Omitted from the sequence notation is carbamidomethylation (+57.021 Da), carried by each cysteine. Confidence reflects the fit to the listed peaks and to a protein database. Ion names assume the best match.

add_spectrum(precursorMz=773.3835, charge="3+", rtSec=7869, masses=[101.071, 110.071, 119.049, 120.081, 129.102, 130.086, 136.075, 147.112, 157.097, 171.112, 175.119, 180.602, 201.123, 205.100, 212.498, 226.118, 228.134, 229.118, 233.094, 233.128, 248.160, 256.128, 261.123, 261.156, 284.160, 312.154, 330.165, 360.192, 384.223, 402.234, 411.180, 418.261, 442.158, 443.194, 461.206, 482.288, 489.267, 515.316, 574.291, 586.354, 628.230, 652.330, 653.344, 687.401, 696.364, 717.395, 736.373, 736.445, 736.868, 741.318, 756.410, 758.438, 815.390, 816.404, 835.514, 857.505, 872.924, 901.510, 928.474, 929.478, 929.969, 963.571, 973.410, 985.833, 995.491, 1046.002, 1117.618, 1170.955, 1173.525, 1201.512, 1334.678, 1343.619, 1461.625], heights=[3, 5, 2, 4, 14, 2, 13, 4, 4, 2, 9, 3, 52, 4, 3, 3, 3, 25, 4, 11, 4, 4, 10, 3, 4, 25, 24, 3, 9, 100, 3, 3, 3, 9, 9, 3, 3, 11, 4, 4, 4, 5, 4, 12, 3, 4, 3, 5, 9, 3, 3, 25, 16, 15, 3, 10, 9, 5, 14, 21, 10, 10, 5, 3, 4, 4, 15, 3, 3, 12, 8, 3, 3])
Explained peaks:
* 147.112 = y1 +K
* 248.160 = y2 +T
* 402.234 = y4 +PG
* 515.316 = y5 +I
* 586.354 = y6 +A
* 687.401 = y7 +T
* 758.438 = y8 +A
* 857.505 = y9 +V
* 1117.618 = y11 +PY
* 1334.678 = y13 +GC
* 736.373 = y14(2+) +H
* 872.924 = y17(2+) +MAA
* 229.118 = b2 +DL
* 330.165 = b3 +T
* 461.206 = b4 +M
* 574.291 = b5 +I
* 1201.512 = b11
* 1461.625 = b13 +PY
* 129.102 = y1-18
* 130.086 = y1-17
* 384.223 = y4-18
* 312.154 = b3-18
* 443.194 = b4-18
* 201.123 = a2
* 1173.525 = a11
* 171.112 = int. VA
* 205.100 = int. TM-28
* 233.094 = int. TM
* 233.128 = int. PY-28
* 256.128 = int. PGT
* 261.123 = int. PY
* 360.192 = int. PYV
* 411.180 = int. MAAH
* 110.071 = immonium H
* 136.075 = immonium Y
Top hit: DLTMIMAAHGCPYVATAIPGTK
How sure: almost certain, 99%
PTMs: only the fixed ones
Theoretical neutral mass: 2317.1269 Da
Share of listed intensity explained: 69%
Cleavages seen: 15 of 21
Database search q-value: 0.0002
Source protein: PorB subunit of pyruvate:flavodoxin oxidoreductase (NAMH_0243, B9L7Q9)
Position in protein: 178-199
Precursor neutral mass: 2317.129 Da
Residues whose order the peaks leave open: D1-L2, M6-A8, G10-C11, P12-Y13, P19-G20

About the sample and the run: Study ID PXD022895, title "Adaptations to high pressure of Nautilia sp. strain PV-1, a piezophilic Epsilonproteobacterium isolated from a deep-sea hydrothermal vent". Sample source (organism): Nautilia sp. PV-1. The sample: strain: PV-1; material: cells; genome: NZ_CP026530. Protease for the digest: trypsin. Recorded on Q Exactive HF.